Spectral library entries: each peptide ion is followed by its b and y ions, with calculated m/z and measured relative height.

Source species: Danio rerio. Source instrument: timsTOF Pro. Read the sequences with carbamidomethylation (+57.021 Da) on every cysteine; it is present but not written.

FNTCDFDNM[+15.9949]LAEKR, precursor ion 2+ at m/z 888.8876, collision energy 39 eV
303.214 68 y2
363.166 82 b3
432.257 27 y3
503.294 32 y4
523.197 52 b4
616.378 23 y5
638.224 61 b5
877.456 73 y7
900.319 20 b7
992.483 100 y8
1139.551 23 y9
1254.578 45 y10

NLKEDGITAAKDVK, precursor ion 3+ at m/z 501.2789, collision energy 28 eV
246.181 41 y2
280.674 28 y5^2
316.192 41 y6^2
356.229 38 b3
361.208 100 y3
366.716 52 y7^2
436.230 31 b8^2
451.769 38 y9^2
471.748 14 b9^2
485.272 48 b4
489.303 40 y4
507.267 19 b10^2
560.340 45 y5
600.299 6 b5
628.828 14 b12^2
631.377 57 y6
637.851 51 y12^2
657.320 69 b6
678.362 13 b13^2
694.393 13 y13^2
732.425 63 y7
770.404 23 b7
845.509 13 y8
902.531 31 y9
1013.526 28 b10
1017.557 18 y10
1146.600 5 y11

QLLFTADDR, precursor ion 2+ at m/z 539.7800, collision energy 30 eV
242.150 40 b2
290.146 100 y2
355.234 37 b3
405.173 38 y3
476.210 41 y4
502.302 30 b4
577.258 53 y5
603.350 6 b5
724.326 45 y6
837.410 35 y7
950.494 14 y8

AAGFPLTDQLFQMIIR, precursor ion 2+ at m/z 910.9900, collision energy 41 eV
200.103 16 b3
288.203 27 y2
347.171 100 b4
401.287 64 y3
444.224 48 b5
532.328 37 y4
557.308 6 b6
658.356 22 b7
660.386 26 y5
773.383 19 b8
807.455 32 y6
901.441 6 b9
920.539 34 y7
1014.525 13 b10
1048.597 7 y8
1163.624 15 y9
1264.672 31 y10
1377.756 6 y11
1474.809 17 y12

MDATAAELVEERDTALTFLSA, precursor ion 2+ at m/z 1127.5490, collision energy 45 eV
247.075 21 b2
290.171 52 y3
318.112 13 b3
419.159 45 b4
437.239 52 y4
490.197 41 b5
538.287 71 y5
561.234 59 b6
651.371 100 y6
690.276 37 b7
722.408 73 y7
803.360 22 b8
823.456 30 y8
902.429 22 b9
938.483 52 y9
1031.471 42 b10
1352.669 11 y12
1451.738 25 y13

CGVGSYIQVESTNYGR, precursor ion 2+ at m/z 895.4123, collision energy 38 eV
317.128 52 b3
374.149 44 b4
395.204 58 y3
461.181 49 b5
509.247 16 y4
610.294 56 y5
624.245 49 b6
697.326 52 y6
737.329 100 b7
826.369 86 y7
865.387 54 b8
925.437 62 y8
964.456 31 b9
1053.496 15 y9
1166.580 26 y10

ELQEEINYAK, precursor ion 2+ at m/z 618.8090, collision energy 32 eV
243.134 66 b2
371.193 35 b3
381.213 100 y3
495.256 37 y4
500.235 69 b4
608.340 32 y5
629.278 69 b5
737.383 34 y6
742.362 48 b6
866.425 43 y7
994.484 28 y8

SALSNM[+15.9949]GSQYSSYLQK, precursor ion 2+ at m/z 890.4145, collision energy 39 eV
272.160 41 b3
275.171 85 y2
359.193 100 b4
388.255 25 y3
473.235 42 b5
551.319 71 y4
620.271 29 b6
638.351 28 y5
677.292 15 b7
725.383 35 y6
764.324 23 b8
888.446 47 y7
892.383 10 b9
1016.505 11 y8
1055.446 20 b10
1103.537 16 y9
1160.558 19 y10
1307.594 14 y11